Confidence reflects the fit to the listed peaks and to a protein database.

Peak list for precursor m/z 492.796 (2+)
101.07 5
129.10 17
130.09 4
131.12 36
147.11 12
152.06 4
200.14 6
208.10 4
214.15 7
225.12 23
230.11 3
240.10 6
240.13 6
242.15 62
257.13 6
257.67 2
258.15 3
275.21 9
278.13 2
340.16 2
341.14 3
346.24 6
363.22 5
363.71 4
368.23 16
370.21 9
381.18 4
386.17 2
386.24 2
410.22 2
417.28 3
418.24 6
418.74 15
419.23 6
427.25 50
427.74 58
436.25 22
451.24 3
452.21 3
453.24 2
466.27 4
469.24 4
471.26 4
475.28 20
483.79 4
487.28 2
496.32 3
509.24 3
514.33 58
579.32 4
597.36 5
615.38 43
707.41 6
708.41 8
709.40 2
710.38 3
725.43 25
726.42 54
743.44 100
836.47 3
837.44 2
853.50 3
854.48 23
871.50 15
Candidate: IQQTPAAKK
Match confidence: almost certain
Elemental formula: C43H77N13O13
Calculated monoisotopic mass: 983.5764 Da
Intensity explained: 79%
Backbone bonds with an ion: 8 of 8
Taxon: Akkermansia muciniphila
Order not fixed by the main ion series: none
Fragment matches:
147.11	y_1
275.21	y_2
346.24	y_3
417.28	y_4
514.33	y_5
257.67	y_5++
615.38	y_6
743.44	y_7
871.50	y_8
436.25	y_8++
242.15	b_2
370.21	b_3
471.26	b_4
710.38	b_7
129.10	y_1-H2O
130.09	y_1-NH3
725.43	y_7-H2O
726.42	y_7-NH3
363.22	y_7-H2O++
363.71	y_7-NH3++
854.48	y_8-NH3
427.25	y_8-H2O++
427.74	y_8-NH3++
225.12	b_2-NH3
453.24	b_4-H2O
214.15	a_2
483.79	p-H2O++
200.14	internal-AK
230.11	internal-QT
257.13	internal-QQ
368.23	internal-PAAK
101.07	Imm-Q

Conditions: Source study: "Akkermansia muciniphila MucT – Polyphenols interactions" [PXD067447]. Species of origin: Akkermansia muciniphila ATCC BAA-835. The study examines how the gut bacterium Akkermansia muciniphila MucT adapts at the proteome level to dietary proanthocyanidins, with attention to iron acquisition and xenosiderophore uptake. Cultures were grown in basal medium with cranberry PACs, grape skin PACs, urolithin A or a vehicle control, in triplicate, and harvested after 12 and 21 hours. The sample: strain: MucT (ATCC BAA-835); material: cells; medium: basal medium; treatment: vehicle control; time: 21 h. Protein digestion was performed with trypsin. The instrument in this experiment was Orbitrap Exploris 480; ions were fragmented by HCD.